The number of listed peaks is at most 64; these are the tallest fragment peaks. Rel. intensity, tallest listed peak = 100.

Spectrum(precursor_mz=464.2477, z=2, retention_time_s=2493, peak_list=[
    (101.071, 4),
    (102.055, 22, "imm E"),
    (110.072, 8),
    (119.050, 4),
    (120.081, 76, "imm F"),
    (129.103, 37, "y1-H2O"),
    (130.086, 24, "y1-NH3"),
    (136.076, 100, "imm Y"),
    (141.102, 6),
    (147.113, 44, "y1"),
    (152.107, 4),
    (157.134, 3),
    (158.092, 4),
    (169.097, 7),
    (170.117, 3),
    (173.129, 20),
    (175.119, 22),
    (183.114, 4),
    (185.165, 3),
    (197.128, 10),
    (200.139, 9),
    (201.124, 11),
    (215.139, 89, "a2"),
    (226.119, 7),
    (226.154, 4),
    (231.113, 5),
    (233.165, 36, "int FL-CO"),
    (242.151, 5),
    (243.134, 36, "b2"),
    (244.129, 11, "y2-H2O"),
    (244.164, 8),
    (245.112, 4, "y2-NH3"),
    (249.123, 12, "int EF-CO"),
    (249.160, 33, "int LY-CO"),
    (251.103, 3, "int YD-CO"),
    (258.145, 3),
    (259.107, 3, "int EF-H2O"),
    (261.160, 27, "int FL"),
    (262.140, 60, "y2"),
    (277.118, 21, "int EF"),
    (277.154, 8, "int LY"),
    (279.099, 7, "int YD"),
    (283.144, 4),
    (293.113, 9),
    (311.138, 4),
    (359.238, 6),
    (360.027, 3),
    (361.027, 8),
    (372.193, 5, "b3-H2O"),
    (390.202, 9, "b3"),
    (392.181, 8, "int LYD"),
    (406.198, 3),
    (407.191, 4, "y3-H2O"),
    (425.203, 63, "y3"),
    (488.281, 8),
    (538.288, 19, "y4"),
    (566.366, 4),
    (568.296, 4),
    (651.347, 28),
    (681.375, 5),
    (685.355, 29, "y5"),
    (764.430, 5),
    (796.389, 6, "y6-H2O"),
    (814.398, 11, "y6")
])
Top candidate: LEFLYDK (prob. 99%)
PTMs: none
Molecular formula: C45H66N8O13
Theoretical neutral mass: 926.4749 Da
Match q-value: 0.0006
Protein match: Protein transport protein Sec31A (SEC31A, O94979)
Residues: 1150-1156
Protein's organism: Homo sapiens

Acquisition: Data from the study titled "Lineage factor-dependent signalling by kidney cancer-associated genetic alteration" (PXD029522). The sample was taken from Homo sapiens. Conditions of this sample: material: cells; health: clear cell renal cell carcinoma; treatment: anti-HIF2A pull-down. Cleaved with trypsin. Spectra were recorded on Q Exactive using HCD fragmentation.